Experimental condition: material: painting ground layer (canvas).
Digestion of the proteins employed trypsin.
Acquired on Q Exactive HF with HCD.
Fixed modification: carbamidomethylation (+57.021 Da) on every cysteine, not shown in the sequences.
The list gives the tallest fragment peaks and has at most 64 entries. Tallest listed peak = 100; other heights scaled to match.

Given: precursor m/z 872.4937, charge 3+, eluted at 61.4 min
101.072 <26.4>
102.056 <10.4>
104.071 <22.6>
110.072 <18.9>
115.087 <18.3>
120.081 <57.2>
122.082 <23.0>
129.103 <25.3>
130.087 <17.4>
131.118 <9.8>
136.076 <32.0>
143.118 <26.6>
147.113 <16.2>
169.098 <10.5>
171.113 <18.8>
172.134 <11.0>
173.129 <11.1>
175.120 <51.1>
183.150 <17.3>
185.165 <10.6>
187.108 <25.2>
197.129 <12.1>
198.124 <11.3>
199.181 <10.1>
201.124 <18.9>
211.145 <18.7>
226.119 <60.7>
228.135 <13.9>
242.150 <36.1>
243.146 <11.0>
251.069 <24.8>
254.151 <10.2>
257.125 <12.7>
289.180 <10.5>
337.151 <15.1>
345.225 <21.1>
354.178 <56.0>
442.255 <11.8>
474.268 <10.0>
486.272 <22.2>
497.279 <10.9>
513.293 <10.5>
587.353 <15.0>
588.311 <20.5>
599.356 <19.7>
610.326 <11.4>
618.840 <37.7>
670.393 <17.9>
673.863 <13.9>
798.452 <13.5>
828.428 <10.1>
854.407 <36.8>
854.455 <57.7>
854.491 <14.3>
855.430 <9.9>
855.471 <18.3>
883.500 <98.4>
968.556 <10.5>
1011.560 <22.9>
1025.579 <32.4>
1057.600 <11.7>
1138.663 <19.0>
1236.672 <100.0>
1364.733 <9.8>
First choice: PLFQLAQGLGIIQPQQPAQLEGIR
ID confidence: probable, 90%
Modifications: none; Chemical formula: C119H195N33O33; Calculated monoisotopic mass: 2614.4595 Da; Error: -0.1 ppm; Explained intensity: 64%; Backbone bonds with an ion: 17 of 23; Residues the ladder does not order: P1-L2, F3-Q4, P14-Q15, P17-Q19, G22-I23
Peak assignments: 101.07 [immonium Q]; 102.06 [immonium E]; 120.08 [immonium F]; 143.12 [GL-CO internal]; 169.10 [PA internal]; 171.11 [GL internal]; 175.12 [y1]; 183.15 [a2]; 198.12 [QP-CO internal]; 211.15 [b2]; 226.12 [QP internal]; 228.14 [GLG internal]; 242.15 [QL internal]; 257.13 [QQ internal]; 345.23 [y3]; 354.18 [QPQ internal]; 442.26 [y8^2]; 474.27 [y4]; 486.27 [b4]; 497.28 [y9-H2O^2]; 587.35 [y5]; 599.36 [b5]; 610.33 [y11-NH3^2]; 618.84 [y11^2]; 670.39 [b6]; 673.86 [y12-H2O^2]; 798.45 [b7]; 855.47 [b8]; 883.50 [y8]; 968.56 [b9]; 1011.56 [y9]; 1025.58 [b10]; 1138.66 [b11]; 1236.67 [y11]; 1364.73 [y12]